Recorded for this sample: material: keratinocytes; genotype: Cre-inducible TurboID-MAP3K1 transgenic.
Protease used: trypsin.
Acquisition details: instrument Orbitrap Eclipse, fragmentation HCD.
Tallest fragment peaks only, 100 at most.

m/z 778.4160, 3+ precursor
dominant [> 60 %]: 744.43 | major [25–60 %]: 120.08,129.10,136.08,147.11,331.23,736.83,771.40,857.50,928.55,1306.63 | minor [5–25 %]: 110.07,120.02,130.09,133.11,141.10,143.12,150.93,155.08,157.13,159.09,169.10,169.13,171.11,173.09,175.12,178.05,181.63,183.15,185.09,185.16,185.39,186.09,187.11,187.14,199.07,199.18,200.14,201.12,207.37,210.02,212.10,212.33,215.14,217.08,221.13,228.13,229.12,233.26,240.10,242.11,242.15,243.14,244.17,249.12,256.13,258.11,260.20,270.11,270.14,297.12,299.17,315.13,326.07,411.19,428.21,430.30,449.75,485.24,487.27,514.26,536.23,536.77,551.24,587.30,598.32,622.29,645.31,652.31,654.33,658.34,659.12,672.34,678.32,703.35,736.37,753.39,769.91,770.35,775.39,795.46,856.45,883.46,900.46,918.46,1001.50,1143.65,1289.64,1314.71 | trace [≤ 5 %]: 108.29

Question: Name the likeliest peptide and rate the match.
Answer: IGQGASGTVFTATDVALGQEVAIK
Probability correct: 99%

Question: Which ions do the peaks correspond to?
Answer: 120.08 [imm. F], 129.10 [y1-H2O], 130.09 [y1-NH3], 143.12 [a2], 147.11 [y1], 171.11 [b2], 242.15 [int. ALG], 260.20 [y2], 297.12 [int. GQE-H2O], 299.17 [b3], 315.13 [int. GQE], 331.23 [y3], 428.21 [int. LGQE], 430.30 [y4], 654.33 [b8-H2O], 672.34 [b8], 744.43 [y7], 753.39 [b9-H2O], 771.40 [b9], 857.50 [y8], 900.46 [b10-H2O], 918.46 [b10], 928.55 [y9], 1001.50 [b11-H2O], 1306.63 [b14]

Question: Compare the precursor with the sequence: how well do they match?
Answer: The mass error is -0.5 ppm, as the calculated m/z is 778.4164.